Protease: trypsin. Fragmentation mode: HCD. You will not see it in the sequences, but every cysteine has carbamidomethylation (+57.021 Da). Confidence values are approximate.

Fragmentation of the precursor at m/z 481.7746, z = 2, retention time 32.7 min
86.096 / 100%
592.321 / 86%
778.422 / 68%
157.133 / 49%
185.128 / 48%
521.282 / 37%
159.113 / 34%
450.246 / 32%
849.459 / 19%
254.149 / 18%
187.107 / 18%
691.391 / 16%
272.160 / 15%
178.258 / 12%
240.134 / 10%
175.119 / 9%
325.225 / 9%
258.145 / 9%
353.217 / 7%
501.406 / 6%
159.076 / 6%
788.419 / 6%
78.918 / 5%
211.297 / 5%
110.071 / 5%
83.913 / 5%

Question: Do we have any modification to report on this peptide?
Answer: No.

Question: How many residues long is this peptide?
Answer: 10 residues long.

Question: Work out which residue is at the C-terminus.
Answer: Arginine (R)

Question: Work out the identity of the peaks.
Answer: y(1) 175.119, y(4) 450.246, y(5) 521.282, y(6) 592.321, y(7) 691.391, y(8) 778.422, y(9) 849.459, b(2) 185.128, b(3) 272.160, b(9) 788.419, b(3)-H2O 254.149, b(4)-H2O 353.217, a(2) 157.133, int AS 159.076, int SV-CO 159.113, int SV 187.107, int ASV-H2O 240.134, int ASV 258.145, imm. L/I 86.096

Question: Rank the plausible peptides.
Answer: LASVAAGAFR, very high

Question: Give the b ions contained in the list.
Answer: b2, b3 and b9.

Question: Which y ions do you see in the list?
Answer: y1, y4, y5, y6, y7, y8 and y9.

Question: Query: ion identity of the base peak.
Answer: m/z 86.096 is imm. L/I: the immonium ion of leucine or isoleucine.